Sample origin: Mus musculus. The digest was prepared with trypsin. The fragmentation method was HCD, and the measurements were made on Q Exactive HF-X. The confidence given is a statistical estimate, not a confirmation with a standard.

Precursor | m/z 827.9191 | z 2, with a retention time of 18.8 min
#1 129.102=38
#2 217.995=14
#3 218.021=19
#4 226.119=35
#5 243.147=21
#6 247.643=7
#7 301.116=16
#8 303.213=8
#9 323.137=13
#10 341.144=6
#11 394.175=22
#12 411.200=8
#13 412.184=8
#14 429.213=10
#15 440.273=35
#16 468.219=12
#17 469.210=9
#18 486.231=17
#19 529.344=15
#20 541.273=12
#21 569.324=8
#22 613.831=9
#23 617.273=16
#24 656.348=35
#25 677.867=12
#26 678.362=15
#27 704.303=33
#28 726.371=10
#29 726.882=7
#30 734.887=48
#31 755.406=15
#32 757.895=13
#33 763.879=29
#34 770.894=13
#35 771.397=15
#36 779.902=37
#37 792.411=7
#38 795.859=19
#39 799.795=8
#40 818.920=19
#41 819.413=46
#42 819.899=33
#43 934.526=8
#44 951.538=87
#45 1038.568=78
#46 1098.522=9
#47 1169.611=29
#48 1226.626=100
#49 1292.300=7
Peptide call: ADNKGMSPVVSEHRK
Probability: 0.99
Theoretical neutral mass: 1653.8257 Da
Mass error: -1.2 ppm
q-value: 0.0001
Protein match: Ataxin-2 (Atxn2, O70305)
Location: 747-761
Species: Mus musculus
Observed mass: 1653.824 Da
Residues whose order the peaks leave open: P8-V9, R14-K15
Peak identities:
129.102	y1-H2O
243.147	internal-NK
301.116	b3
303.213	y2
411.200	b4-H2O
412.184	b4-NH3
429.213	b4
440.273	y3
468.219	b5-H2O
469.210	b5-NH3
486.231	b5
569.324	y4
617.273	b6
656.348	y5
677.867	y12(2+)
704.303	b7
726.371	y13-NH3(2+)
734.887	y13(2+)
755.406	y6
792.411	y14(2+)
818.920	p-H2O(2+)
819.413	p-NH3(2+)
951.538	y8
1038.568	y9
1169.611	y10
1226.626	y11